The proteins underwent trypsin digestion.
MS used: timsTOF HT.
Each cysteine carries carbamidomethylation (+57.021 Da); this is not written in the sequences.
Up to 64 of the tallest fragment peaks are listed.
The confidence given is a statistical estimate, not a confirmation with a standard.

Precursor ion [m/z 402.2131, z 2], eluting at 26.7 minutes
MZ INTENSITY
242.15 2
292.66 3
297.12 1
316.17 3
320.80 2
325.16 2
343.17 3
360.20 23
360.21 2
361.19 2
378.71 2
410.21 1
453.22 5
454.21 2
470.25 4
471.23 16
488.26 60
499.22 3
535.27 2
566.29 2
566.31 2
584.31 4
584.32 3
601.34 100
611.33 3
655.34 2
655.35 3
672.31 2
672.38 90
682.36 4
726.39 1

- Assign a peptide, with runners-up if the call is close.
  #1 MALQQGR, probability 0.99

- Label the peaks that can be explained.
  601.34 y5; 672.38 y6; 488.26 y4; 360.20 y3; 471.23 y4-NH3; 470.25 y4-H2O; 316.17 b3; 584.32 y5-NH3; 655.35 y6-NH3; 292.66 y5-NH3^2+; 343.17 y3-NH3; 242.15 internal LQ